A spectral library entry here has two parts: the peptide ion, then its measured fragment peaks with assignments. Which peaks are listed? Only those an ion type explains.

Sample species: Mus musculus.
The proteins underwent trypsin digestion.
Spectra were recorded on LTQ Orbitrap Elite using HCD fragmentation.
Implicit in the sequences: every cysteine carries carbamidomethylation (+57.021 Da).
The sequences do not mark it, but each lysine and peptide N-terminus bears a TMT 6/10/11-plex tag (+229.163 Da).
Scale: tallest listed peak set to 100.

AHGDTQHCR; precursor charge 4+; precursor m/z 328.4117
110.071(100%) = imm. H
335.150(32%) = y2
301.208(25%) = b1
230.171(22%) = cleaved tag
305.661(20%) = b4²⁺
273.213(17%) = a1
219.637(16%) = b2²⁺
472.210(13%) = y3
175.120(13%) = y1
583.244(9%) = y4-NH3
318.124(8%) = y2-NH3
101.071(8%) = imm. Q
292.125(7%) = y4-NH3²⁺
236.609(6%) = y3²⁺
133.043(5%) = imm. C(cam)
610.320(5%) = b4
112.087(4%) = imm. R-NH3
455.187(4%) = y3-NH3
438.268(3%) = b2
158.093(3%) = y1-NH3
600.271(3%) = y4
173.057(3%) = int. GD
248.148(3%) = b3²⁺
145.061(3%) = int. GD-CO
347.182(3%) = b5-H2O²⁺
711.374(2%) = b5
495.290(2%) = b3
356.190(2%) = b5²⁺
310.117(2%) = int. HGD
342.649(2%) = y5-NH3²⁺
410.276(2%) = a2
Estimated confidence: secure

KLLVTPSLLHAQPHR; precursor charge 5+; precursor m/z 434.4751
407.302(100%) = b3²⁺
350.760(58%) = b2²⁺
110.071(34%) = imm. H
608.328(34%) = y5
456.837(32%) = b4²⁺
409.231(26%) = y3
745.387(24%) = y6
294.218(21%) = b1²⁺
175.119(20%) = y1
373.197(18%) = y6²⁺
185.092(13%) = int. PS
392.204(11%) = y3-NH3
537.290(10%) = y4
298.177(10%) = int. VTP
507.361(10%) = b5²⁺
173.129(9%) = int. VT-CO
858.470(9%) = y7
280.166(9%) = int. VTP-H2O
167.082(8%) = int. PS-H2O
230.171(7%) = cleaved tag
209.104(7%) = int. HA
251.151(7%) = int. LH
157.098(6%) = int. PS-CO
529.798(6%) = y9²⁺
201.124(5%) = int. VT
295.152(5%) = y2-NH3
337.163(4%) = int. HAQ
235.120(4%) = int. PH
312.179(4%) = y2
578.323(4%) = y10²⁺
429.740(4%) = y7²⁺
498.356(3%) = b5-H2O²⁺
520.265(3%) = y4-NH3
223.156(3%) = int. LH-CO
181.109(3%) = int. HA-CO
1058.590(3%) = y9
591.300(3%) = y5-NH3
728.361(3%) = y6-NH3
587.428(2%) = b1
322.190(2%) = int. LHA
519.279(2%) = y4-H2O
590.394(2%) = b7-H2O²⁺
813.596(2%) = b3
451.268(2%) = int. SLLH
364.235(2%) = int. LLH
599.402(2%) = b7²⁺
364.684(2%) = y6-NH3²⁺
207.125(2%) = int. PH-CO
Estimated confidence: secure

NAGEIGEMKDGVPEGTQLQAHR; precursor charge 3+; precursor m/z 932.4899
230.171(100%) = cleaved tag
1136.583(71%) = y10
175.119(54%) = y1
1292.676(46%) = y12
601.316(38%) = b4
344.214(33%) = b1
910.486(25%) = y8
780.910(22%) = b11²⁺
110.071(21%) = imm. H
900.467(18%) = b7
830.445(18%) = b12²⁺
415.251(16%) = b2
1119.557(15%) = y10-NH3
714.402(13%) = b5
573.321(13%) = a4
1407.696(13%) = y13
295.152(13%) = y2-NH3
387.255(12%) = a2
316.219(12%) = a1
383.217(12%) = y3
312.178(11%) = y2
1275.645(10%) = y12-NH3
771.428(10%) = b6
472.274(9%) = b3
624.360(9%) = y5
1041.530(8%) = y17²⁺
511.275(8%) = y4
209.104(8%) = int. AH
686.402(7%) = a5
158.092(7%) = y1-NH3
366.192(6%) = y3-NH3
494.248(6%) = y4-NH3
513.232(6%) = int. PEGTQ
101.071(6%) = imm. Q
1039.531(6%) = y9
694.879(6%) = b9²⁺
872.467(6%) = a7
Estimated confidence: secure

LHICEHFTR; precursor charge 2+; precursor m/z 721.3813
230.171(100%) = cleaved tag
110.071(76%) = imm. H
480.314(32%) = b2
175.119(29%) = y1
343.255(27%) = b1
315.260(27%) = a1
560.295(20%) = y4
427.140(18%) = int. CEH
962.452(16%) = y7
849.368(15%) = y6
882.472(15%) = b5
1099.514(15%) = y8
223.156(13%) = int. HI-CO
593.399(12%) = b3
251.151(11%) = int. HI
285.135(11%) = int. HF
540.225(11%) = int. HICE
452.320(9%) = a2
543.269(8%) = y4-NH3
854.479(8%) = a5
257.140(8%) = int. HF-CO
753.429(7%) = b4
423.237(7%) = y3
510.269(7%) = b6²⁺
832.346(6%) = y6-NH3
259.140(6%) = y2-NH3
276.167(6%) = y2
267.109(6%) = int. EH
1082.488(5%) = y8-NH3
689.337(5%) = y5
112.087(5%) = imm. R-NH3
441.738(5%) = b5²⁺
574.208(5%) = int. CEHF
158.093(5%) = y1-NH3
406.210(4%) = y3-NH3
133.043(4%) = imm. C(cam)
377.218(4%) = b4²⁺
945.423(4%) = y7-NH3
411.182(4%) = int. HIC
565.406(4%) = a3
Estimated confidence: secure

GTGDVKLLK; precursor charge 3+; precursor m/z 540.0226
230.171(100%) = cleaved tag
376.277(38%) = y1
560.290(37%) = b4
489.361(16%) = y2
602.444(11%) = y3
529.891(8%) = y5²⁺
287.193(8%) = b1
659.358(8%) = b5
508.814(6%) = b6²⁺
565.855(5%) = b7²⁺ iso1
360.245(5%) = a2
565.354(5%) = b7²⁺
388.241(3%) = b2
445.262(3%) = b3
Estimated confidence: secure